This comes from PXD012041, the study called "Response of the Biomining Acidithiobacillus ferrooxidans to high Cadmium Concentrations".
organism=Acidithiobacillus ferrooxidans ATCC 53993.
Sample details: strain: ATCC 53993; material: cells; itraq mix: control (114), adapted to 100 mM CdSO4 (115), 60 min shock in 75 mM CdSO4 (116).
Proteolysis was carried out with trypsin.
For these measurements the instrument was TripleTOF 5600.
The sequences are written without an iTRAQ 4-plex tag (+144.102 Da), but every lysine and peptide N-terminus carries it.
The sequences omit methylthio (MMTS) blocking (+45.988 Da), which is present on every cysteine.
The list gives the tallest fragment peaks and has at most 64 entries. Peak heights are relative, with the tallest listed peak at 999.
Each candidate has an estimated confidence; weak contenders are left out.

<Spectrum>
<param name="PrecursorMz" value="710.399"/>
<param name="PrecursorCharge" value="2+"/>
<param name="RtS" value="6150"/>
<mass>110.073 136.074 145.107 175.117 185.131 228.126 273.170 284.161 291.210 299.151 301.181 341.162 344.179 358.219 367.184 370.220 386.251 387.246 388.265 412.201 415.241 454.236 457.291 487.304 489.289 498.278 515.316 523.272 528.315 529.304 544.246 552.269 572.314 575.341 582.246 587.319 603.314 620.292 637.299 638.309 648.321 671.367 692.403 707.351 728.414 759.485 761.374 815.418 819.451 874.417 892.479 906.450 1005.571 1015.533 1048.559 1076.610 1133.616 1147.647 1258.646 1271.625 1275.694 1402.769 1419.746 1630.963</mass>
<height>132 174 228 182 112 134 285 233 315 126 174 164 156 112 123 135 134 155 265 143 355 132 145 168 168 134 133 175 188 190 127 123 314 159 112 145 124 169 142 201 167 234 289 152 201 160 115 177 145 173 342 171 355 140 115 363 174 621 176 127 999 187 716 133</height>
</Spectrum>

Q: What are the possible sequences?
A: QAALAEYAALVR
Match confidence: secure
Next best: none

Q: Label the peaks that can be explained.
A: imm Y 136.074; whole tag 145.107; y(1) 175.117; b(1) 273.170; a(3) 387.246; b(3) 415.241; y(6) 692.403; b(6) 728.414; y(8) 892.479; y(9) 1005.571; b(9)-H2O 1015.533; y(10) 1076.610; y(11) 1147.647